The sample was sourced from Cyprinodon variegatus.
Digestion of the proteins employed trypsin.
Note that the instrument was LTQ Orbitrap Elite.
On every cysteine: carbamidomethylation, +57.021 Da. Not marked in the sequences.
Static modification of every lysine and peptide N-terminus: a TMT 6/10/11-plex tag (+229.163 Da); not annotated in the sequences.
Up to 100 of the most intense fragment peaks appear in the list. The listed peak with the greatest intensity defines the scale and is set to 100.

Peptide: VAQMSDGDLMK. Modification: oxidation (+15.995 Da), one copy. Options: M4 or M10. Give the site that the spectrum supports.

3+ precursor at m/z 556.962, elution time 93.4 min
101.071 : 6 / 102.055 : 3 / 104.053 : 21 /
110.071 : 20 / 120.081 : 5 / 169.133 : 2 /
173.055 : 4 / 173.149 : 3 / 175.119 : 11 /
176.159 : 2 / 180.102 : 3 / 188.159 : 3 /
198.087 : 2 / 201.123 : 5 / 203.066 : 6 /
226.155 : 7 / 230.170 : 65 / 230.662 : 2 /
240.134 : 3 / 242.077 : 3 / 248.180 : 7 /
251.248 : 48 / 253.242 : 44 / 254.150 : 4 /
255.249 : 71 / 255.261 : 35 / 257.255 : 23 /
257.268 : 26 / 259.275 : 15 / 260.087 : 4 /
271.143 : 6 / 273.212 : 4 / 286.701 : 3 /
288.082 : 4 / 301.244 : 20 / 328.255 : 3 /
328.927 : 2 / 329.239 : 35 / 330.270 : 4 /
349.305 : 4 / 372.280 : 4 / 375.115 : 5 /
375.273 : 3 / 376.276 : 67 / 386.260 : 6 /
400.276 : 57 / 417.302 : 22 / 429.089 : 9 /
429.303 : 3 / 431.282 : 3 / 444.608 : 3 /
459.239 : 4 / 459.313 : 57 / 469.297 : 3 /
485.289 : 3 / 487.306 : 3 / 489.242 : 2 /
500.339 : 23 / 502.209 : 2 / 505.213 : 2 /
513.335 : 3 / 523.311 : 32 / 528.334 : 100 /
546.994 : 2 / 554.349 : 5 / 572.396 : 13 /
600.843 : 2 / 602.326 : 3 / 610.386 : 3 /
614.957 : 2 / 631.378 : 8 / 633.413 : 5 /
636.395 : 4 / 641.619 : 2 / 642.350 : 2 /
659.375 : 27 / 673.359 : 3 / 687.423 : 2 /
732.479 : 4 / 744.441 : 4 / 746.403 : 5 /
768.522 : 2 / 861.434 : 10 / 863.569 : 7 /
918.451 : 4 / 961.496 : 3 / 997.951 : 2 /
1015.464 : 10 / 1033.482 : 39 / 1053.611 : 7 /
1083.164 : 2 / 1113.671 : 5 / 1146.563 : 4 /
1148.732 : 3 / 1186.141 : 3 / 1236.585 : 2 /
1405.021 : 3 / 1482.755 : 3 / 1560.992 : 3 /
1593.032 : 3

M10 bears the modification, and the peptide is VAQMSDGDLM[Oxidation]K. There is a fit between y2 at 523.311, b4 at 659.375 and b8 at 1033.482 and M10, and none between y2 at 523.311, b4 at 659.375 and b8 at 1033.482 and M4.

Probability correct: 0.99
Marked peaks: b3 at 528.334 | y1 at 376.276 | intact tag at 230.170 | b2 at 400.276 | y2-64 at 459.313 | b8 at 1033.482 | b1 at 329.239 | y2 at 523.311 | b4 at 659.375 | a3 at 500.339 | imm(M) at 104.053 | a1 at 301.244 | y3-64 at 572.396 | b6 at 861.434 | b8-18 at 1015.464 | a4 at 631.378 | imm(Q) at 101.071 | b5 at 746.403 | int(SDGD) at 375.115 | b7 at 918.451 | int(DGD) at 288.082 | y3 at 636.395 | y5-64 at 744.441 | a2 at 372.280 | b9 at 1146.563 | int(SDG) at 260.087 | int(SDG-18) at 242.077 | y4-64 at 687.423 | b4-17 at 642.350